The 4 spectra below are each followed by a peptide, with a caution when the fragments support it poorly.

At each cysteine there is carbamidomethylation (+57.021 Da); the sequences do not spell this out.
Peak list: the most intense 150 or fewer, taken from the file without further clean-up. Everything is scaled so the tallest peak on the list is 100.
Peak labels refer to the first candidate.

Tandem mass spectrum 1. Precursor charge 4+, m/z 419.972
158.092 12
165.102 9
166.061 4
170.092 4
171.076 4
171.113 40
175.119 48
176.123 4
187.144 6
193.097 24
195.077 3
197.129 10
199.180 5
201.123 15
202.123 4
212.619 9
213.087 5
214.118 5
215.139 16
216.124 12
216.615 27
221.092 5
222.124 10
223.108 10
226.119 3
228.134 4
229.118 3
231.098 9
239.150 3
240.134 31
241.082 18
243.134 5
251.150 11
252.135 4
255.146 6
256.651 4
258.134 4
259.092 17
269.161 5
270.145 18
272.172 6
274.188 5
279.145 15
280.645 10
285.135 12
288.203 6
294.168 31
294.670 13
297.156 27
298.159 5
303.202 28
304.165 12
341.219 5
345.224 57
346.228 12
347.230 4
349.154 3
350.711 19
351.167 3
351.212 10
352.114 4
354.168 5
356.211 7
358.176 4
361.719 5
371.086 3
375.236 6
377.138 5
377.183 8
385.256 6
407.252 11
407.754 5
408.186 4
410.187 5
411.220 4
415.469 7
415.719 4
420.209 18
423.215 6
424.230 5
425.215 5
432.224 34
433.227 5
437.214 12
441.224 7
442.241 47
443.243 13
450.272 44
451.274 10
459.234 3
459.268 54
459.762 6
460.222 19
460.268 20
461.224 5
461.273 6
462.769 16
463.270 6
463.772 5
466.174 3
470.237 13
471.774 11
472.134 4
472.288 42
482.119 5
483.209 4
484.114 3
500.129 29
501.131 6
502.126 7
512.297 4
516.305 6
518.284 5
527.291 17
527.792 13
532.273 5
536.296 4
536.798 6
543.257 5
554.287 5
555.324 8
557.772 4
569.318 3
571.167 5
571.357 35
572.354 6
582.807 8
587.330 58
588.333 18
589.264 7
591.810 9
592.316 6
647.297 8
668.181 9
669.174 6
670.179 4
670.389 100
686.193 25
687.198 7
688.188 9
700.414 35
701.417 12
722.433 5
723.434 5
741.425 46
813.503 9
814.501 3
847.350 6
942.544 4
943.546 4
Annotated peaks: [(303.20, "y2"), (450.27, "y3"), (587.33, "y4"), (294.17, "y4(2+)"), (700.41, "y5"), (350.71, "y5(2+)"), (813.50, "y6"), (407.25, "y6(2+)"), (942.54, "y7"), (471.77, "y7(2+)"), (536.30, "y8(2+)"), (569.32, "y4-H2O"), (462.77, "y7-H2O(2+)"), (527.29, "y8-H2O(2+)"), (591.81, "y9-H2O(2+)"), (239.15, "b2-H2O"), (240.13, "b2-NH3"), (297.16, "b3-NH3"), (459.23, "b4-H2O"), (460.22, "b4-NH3"), (589.26, "b5-NH3"), (847.35, "b7-NH3"), (415.47, "p-H2O(4+)"), (415.72, "p-NH3(4+)"), (441.22, "int HFK(fo)"), (294.67, "y4(2+) M+1"), (298.16, "b3-NH3 M+1"), (351.21, "y5(2+) M+1"), (407.75, "y6(2+) M+1"), (451.27, "y3 M+1"), (461.22, "b4-NH3 M+1"), (463.27, "y7-H2O(2+) M+1"), (463.77, "y7-H2O(2+) M+2"), (527.79, "y8-H2O(2+) M+1"), (588.33, "y4 M+1"), (592.32, "y9-H2O(2+) M+1"), (701.42, "y5 M+1"), (814.50, "y6 M+1"), (943.55, "y7 M+1")]
Potential peptides:
* QKGYEEEIIHFK(fo)K (prob. 60%)
* QKGYEEEIIHFKK(fo) (prob. 30%)
Localization is not certain.

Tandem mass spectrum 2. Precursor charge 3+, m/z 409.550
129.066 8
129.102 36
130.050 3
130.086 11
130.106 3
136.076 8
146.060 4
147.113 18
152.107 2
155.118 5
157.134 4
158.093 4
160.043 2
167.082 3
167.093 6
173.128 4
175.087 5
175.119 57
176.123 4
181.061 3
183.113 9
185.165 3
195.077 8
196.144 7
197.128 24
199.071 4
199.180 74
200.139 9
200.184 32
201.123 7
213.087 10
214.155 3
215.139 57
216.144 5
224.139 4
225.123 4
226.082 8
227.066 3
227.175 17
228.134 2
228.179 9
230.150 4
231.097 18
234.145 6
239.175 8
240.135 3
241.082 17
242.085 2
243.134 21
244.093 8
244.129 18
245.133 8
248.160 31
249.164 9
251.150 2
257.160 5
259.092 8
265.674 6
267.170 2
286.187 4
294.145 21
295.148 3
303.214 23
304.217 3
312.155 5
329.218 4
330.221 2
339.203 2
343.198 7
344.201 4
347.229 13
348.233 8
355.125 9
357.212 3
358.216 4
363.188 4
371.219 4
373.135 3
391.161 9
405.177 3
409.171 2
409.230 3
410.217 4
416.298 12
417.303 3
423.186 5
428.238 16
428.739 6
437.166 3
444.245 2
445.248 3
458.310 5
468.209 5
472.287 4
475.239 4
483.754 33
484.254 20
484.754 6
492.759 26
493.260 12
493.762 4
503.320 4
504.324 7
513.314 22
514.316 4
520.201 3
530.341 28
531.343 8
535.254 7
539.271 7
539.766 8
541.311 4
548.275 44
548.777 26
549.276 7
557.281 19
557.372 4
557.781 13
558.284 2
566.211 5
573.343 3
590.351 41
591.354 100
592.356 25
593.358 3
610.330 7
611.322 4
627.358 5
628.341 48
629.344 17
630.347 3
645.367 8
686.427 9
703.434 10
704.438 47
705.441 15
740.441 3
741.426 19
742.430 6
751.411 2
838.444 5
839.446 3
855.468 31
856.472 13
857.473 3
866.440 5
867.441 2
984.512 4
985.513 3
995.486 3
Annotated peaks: nothing assigned
Potential peptides: no confident match

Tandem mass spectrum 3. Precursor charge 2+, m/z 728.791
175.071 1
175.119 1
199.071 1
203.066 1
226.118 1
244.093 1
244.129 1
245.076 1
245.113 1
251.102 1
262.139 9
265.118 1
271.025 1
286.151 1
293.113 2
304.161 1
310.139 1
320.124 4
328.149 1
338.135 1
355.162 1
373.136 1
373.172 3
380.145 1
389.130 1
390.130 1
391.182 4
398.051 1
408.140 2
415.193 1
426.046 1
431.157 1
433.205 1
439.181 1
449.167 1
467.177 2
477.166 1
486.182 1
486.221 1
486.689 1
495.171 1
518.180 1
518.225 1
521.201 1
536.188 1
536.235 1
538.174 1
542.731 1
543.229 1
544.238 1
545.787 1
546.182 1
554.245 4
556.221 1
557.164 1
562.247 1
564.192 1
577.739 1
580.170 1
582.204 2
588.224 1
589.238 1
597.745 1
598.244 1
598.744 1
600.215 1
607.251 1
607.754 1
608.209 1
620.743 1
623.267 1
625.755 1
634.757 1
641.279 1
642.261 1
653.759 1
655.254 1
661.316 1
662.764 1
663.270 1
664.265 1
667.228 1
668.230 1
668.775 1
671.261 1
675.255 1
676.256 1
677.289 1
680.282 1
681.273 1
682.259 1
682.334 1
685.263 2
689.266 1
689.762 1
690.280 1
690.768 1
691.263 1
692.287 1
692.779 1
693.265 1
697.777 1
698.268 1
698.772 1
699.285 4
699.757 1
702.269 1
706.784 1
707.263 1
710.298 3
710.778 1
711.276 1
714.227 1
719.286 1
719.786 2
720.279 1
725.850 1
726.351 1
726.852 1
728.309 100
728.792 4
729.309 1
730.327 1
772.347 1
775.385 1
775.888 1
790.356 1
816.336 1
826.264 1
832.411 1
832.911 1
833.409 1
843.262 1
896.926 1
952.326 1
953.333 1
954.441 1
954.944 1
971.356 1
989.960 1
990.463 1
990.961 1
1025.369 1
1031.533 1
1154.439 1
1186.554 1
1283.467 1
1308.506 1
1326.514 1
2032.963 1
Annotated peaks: nothing assigned
Potential peptides: not identified

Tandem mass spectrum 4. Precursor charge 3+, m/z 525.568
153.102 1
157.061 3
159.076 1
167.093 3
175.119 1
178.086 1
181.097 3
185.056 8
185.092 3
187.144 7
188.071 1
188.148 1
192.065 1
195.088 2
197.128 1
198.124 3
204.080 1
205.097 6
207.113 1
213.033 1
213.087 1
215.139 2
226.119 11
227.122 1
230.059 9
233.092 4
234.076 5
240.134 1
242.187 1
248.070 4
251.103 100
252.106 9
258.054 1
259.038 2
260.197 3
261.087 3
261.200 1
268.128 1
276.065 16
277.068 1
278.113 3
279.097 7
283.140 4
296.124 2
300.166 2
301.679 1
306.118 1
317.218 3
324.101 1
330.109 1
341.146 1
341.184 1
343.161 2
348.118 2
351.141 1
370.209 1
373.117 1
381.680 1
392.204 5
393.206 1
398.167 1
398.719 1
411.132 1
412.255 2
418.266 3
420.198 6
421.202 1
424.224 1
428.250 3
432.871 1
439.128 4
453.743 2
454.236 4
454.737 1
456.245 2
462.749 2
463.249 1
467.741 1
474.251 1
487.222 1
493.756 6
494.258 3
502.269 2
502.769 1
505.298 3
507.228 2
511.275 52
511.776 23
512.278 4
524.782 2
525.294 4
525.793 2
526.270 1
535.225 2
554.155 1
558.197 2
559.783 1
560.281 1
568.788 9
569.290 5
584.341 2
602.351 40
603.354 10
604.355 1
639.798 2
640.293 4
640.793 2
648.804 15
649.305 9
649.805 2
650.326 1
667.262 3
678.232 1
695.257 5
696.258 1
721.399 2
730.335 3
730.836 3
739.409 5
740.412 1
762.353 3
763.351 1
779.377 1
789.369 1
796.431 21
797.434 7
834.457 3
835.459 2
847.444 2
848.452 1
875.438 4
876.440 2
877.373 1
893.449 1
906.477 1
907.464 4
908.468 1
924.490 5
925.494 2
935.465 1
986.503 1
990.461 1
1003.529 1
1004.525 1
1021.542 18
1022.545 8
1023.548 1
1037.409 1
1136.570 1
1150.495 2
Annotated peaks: [(260.20, "y2"), (317.22, "y3"), (418.27, "y4"), (505.30, "y5"), (602.35, "y6"), (301.68, "y6(2+)"), (739.41, "y7"), (370.21, "y7(2+)"), (796.43, "y8"), (398.72, "y8(2+)"), (924.49, "y9"), (462.75, "y9(2+)"), (1021.54, "y10"), (511.28, "y10(2+)"), (1136.57, "y11"), (568.79, "y11(2+)"), (648.80, "y12(2+)"), (432.87, "y12(3+)"), (730.34, "y13(2+)"), (487.22, "y13(3+)"), (279.10, "b2"), (439.13, "b3"), (554.16, "b4"), (242.19, "y2-H2O"), (584.34, "y6-H2O"), (721.40, "y7-H2O"), (906.48, "y9-H2O"), (907.46, "y9-NH3"), (453.74, "y9-H2O(2+)"), (454.24, "y9-NH3(2+)"), (1003.53, "y10-H2O"), (502.27, "y10-H2O(2+)"), (559.78, "y11-H2O(2+)"), (639.80, "y12-H2O(2+)"), (640.29, "y12-NH3(2+)"), (261.09, "b2-H2O"), (251.10, "a2"), (411.13, "a3"), (159.08, "int TG"), (167.09, "int GH-CO"), (185.09, "int PS"), (195.09, "int GH"), (198.12, "int PQ-CO"), (213.09, "int DP"), (226.12, "int PQ"), (248.07, "int CD-CO"), (276.07, "int CD"), (283.14, "int PQG"), (324.10, "int YC"), (341.15, "int DPQ"), (343.16, "int PSTG"), (373.12, "int CDP"), (398.17, "int DPQG"), (420.20, "int PQGH"), (456.25, "int PSTGL"), (227.12, "int PQ M+1"), (252.11, "a2 M+1"), (261.20, "y2 M+1"), (277.07, "int CD M+1"), (421.20, "int PQGH M+1"), (454.74, "y9-NH3(2+) M+1"), (463.25, "y9(2+) M+1"), (502.77, "y10-H2O(2+) M+1"), (511.78, "y10(2+) M+1"), (512.28, "y10(2+) M+2"), (560.28, "y11-H2O(2+) M+1"), (569.29, "y11(2+) M+1"), (603.35, "y6 M+1"), (604.36, "y6 M+2"), (640.79, "y12-NH3(2+) M+1"), (649.31, "y12(2+) M+1"), (649.81, "y12(2+) M+2"), (730.84, "y13(2+) M+1"), (740.41, "y7 M+1"), (797.43, "y8 M+1"), (908.47, "y9-NH3 M+1"), (925.49, "y9 M+1"), (1004.53, "y10-H2O M+1"), (1022.55, "y10 M+1"), (1023.55, "y10 M+2")]
Potential peptides:
* N(deam)YCDPQGHPSTGLK (prob. 99%)

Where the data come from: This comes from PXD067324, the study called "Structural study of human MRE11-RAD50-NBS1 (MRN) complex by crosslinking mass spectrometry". Sample organism: Homo sapiens. Conditions of this sample: material: purified recombinant MRN complex with ATM and DNA; strain: Expi293F (expression host); treatment: BS3 crosslinking with 80 bp dsDNA, ATP and ATM; extract: in-gel trypsin digest. Protein cleavage by trypsin. MS used: Orbitrap Exploris 480. Fragment peaks have been charge-reduced to 1+ wherever their charge could be determined.